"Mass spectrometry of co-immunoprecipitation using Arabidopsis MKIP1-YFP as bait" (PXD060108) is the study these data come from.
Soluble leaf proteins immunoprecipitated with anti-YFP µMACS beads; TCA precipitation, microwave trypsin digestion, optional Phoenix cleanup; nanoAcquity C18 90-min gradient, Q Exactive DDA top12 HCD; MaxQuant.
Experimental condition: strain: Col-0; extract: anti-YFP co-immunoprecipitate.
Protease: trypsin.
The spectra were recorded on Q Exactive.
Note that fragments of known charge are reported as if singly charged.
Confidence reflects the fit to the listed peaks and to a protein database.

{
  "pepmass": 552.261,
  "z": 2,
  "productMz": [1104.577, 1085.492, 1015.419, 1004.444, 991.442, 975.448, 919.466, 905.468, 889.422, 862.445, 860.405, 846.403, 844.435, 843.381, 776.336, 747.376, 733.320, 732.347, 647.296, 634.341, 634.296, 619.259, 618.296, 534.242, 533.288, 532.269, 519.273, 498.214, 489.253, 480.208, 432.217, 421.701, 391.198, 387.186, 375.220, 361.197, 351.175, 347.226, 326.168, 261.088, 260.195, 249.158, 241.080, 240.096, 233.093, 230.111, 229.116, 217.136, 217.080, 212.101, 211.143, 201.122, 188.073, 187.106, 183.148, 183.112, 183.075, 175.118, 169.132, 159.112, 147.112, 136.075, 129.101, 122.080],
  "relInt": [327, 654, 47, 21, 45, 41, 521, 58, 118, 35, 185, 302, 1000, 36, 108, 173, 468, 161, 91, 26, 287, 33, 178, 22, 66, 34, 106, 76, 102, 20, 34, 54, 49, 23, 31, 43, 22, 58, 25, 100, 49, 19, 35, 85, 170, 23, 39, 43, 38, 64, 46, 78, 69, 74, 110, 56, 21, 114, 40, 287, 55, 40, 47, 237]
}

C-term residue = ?
It is arginine (R).

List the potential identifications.
QEIDEQWR (prob. 0.99)

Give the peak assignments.
175.118 = y(1)+, 230.111 = a(2)+, 240.096 = b(2)-H2O+, 241.080 = b(2)-NH3+, 361.197 = y(2)+, 489.253 = y(3)+, 618.296 = y(4)+, 733.320 = y(5)+, 846.403 = y(6)+, 975.448 = y(7)+

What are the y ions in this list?
y1, y2, y3, y4, y5, y6 and y7.

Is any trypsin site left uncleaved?
None present.

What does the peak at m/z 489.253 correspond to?
Identity of m/z 489.253: y(3)+ - the last 3 residues (QWR), charge 1+.

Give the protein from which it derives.
Sucrose-phosphate synthase 1 (SPS1, Q94BT0), residues 389 to 396.